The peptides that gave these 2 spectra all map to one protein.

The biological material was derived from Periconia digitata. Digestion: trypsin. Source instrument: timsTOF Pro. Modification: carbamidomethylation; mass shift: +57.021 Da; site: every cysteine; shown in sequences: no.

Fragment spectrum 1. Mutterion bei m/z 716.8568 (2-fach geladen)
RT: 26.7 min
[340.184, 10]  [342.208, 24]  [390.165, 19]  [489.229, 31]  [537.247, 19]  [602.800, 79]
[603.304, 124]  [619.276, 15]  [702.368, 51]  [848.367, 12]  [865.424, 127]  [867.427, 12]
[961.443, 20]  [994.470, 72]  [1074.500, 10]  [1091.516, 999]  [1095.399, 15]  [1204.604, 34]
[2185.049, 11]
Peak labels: y5 = 603.304 | y6 = 702.368 | y7 = 865.424 | y8 = 994.470 | y9 = 1091.516 | y10 = 1204.604 | y10^2 = 602.800 | b3 = 342.208 | y8-NH3^2 = 489.229 | y9-NH3 = 1074.500 | int(LPE) = 340.184 | int(PEY) = 390.165
Sequences that fit:
#1 EVLPEYVEETPK (confidence 0.99)

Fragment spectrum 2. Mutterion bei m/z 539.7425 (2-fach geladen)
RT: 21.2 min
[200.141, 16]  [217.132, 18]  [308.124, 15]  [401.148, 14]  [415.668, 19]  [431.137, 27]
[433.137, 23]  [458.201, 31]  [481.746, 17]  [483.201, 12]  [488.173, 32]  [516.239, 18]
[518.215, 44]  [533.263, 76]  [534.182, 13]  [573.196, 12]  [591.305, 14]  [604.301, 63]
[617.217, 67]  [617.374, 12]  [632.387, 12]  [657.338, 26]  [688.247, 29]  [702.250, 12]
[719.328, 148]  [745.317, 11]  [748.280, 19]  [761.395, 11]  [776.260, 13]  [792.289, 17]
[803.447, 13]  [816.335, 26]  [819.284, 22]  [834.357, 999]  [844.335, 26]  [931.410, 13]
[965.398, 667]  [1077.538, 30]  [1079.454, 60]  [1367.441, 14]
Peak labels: y4 = 533.263 | y5 = 604.301 | y6 = 719.328 | y7 = 834.357 | y8 = 965.398 | y8^2 = 483.201 | y4-NH3 = 516.239 | y7-H2O = 816.335 | a2 = 217.132 | int(MDDA) = 433.137 | int(AWEA) = 458.201 | int(DDAW) = 488.173
Sequences that fit:
#1 IMDDAWEAK (confidence 0.99)

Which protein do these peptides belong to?
Valine--tRNA ligase, mitochondrial (PDIGIT_LOCUS2182, A0A9W4XL70).

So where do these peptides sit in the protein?
EVLPEYVEETPK (161-172), IMDDAWEAK (1106-1114).

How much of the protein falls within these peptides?
21 of its 1150 residues (2%).